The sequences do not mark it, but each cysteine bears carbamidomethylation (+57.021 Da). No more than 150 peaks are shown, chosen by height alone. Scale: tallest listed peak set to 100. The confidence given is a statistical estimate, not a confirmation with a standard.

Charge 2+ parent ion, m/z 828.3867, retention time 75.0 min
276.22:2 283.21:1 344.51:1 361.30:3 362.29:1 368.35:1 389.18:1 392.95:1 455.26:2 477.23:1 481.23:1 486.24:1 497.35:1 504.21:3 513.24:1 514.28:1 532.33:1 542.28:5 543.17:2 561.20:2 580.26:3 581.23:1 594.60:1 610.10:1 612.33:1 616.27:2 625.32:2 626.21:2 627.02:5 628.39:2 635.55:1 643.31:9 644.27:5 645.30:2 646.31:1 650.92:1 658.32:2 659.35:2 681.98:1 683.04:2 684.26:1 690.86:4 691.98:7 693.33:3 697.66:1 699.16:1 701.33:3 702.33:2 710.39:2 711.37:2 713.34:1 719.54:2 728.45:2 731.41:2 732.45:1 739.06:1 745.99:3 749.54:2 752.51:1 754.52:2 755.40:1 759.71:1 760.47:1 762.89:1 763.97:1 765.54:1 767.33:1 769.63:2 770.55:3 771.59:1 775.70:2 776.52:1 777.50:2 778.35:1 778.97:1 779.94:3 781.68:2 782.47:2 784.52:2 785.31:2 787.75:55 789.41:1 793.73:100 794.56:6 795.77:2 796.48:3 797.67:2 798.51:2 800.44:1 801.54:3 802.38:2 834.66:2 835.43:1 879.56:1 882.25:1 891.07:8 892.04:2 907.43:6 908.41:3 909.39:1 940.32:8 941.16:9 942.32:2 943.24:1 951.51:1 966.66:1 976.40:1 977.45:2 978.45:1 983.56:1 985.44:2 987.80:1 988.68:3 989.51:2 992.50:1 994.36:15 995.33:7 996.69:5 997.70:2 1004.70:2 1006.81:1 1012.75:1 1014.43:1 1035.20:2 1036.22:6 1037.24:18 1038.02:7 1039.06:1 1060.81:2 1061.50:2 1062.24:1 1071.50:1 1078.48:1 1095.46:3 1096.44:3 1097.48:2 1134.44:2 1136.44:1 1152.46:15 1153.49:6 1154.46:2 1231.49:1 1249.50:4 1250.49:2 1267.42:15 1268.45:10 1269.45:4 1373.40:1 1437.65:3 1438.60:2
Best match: FAGIDGTSTYTSGDQK(+8)
Posterior probability: 0.99
Calculated monoisotopic mass: 1654.7566 Da; Mass error: +1.4 ppm; Intensity explained: 20%; Bond coverage: 9 of 15; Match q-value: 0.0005; Organism: Homo sapiens; Order taken from the database: F1-A2, T9-Y10, S12-K16
Interpreted peaks:
mz,ion
542.28,y(5)
643.31,y(6)
907.43,y(8)
994.36,y(9)
1095.46,y(10)
1152.46,y(11)
1267.42,y(12)
690.86,y(13)(2+)
1437.65,y(14)
276.22,b(3)
504.21,b(5)
1249.50,y(12)-18
1096.44,b(11)-18
361.30,a(4)
908.41,y(8) isotope
1097.48,b(11)-18 isotope
1153.49,y(11) isotope
1268.45,y(12) isotope
1438.60,y(14) isotope

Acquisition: Sample: Homo sapiens. Digestion enzyme: trypsin. For these measurements the instrument was LTQ Orbitrap Velos and fragmentation was done by CID. Fragment m/z values are accurate only to about 0.5.